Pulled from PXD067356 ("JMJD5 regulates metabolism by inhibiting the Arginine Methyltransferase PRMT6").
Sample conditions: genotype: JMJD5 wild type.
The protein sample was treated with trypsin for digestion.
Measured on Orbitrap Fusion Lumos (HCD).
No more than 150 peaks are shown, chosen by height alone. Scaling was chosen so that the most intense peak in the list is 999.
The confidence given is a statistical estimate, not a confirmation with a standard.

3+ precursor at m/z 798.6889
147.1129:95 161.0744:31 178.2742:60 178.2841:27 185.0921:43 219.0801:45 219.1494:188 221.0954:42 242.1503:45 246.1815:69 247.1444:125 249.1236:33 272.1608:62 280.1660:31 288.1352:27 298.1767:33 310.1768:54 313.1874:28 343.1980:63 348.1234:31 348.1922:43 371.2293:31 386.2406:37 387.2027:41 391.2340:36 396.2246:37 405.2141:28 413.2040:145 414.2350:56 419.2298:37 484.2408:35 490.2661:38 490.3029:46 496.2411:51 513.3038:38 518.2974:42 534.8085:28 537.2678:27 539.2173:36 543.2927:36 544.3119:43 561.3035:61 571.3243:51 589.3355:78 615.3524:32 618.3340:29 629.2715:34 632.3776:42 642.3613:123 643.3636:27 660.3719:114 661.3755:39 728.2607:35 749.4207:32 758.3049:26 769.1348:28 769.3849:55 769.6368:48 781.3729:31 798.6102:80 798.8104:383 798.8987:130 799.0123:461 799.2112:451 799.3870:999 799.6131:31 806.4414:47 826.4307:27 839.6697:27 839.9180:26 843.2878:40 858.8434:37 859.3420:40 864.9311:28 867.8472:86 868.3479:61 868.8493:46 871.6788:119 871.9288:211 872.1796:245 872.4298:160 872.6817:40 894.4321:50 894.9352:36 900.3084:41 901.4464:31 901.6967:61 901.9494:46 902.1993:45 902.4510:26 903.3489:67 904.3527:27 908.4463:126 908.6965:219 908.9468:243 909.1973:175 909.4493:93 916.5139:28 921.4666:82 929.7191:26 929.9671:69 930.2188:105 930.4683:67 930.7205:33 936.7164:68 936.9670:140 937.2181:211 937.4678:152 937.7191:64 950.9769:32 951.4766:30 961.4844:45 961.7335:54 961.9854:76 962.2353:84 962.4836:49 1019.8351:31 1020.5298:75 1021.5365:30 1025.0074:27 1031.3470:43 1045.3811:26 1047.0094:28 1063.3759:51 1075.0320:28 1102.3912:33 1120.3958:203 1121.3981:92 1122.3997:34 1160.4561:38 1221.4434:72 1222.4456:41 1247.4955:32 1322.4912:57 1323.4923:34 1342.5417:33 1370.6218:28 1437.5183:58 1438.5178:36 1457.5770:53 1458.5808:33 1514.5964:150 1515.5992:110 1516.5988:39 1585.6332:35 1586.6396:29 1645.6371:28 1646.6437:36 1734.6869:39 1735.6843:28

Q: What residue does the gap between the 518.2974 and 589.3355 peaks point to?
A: The match is alanine (A): gap 71.0381, residue mass 71.0371.

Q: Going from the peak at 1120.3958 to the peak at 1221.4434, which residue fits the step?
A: Delta = 101.0476; match: threonine (T) (residue mass 101.0477).

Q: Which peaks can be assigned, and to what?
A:
221.0954  y2 +MA
629.2715  y6
903.3489  y8 +C[+57.0215]N
1063.3759  y9 +C[+57.0215]
1120.3958  y10 +G
1221.4434  y11 +T
1322.4912  y12 +T
1437.5183  y13 +D
1734.6869  y16 +PSL
867.8472  y16²⁺
247.1444  b2 +VF
348.1922  b3 +T
405.2141  b4 +G
518.2974  b5 +L
589.3355  b6 +A
660.3719  b7 +A
1102.3912  y10-H2O
858.8434  y16-H2O²⁺
387.2027  b4-H2O
571.3243  b6-H2O
642.3613  b7-H2O
219.1494  a2
490.3029  a5
632.3776  a7
242.1503  internal GLA
272.1608  internal TGL
280.1660  internal PSL-H2O
298.1767  internal PSL
313.1874  internal GLAA
343.1980  internal TGLA
413.2040  internal PSLD
419.2298  internal FTGL
643.3636  b7-H2O 13C
661.3755  b7 13C
859.3420  y16-H2O²⁺ 13C
868.3479  y16²⁺ 13C
868.8493  y16²⁺ 13C2
904.3527  y8 13C
1121.3981  y10 13C
1122.3997  y10 13C2
1222.4456  y11 13C
1323.4923  y12 13C
1438.5178  y13 13C
1735.6843  y16 13C

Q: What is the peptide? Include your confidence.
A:
1) VFTGLAAPSLDTTGC[+57.0215]C[+57.0215]NHVDGMA, very strong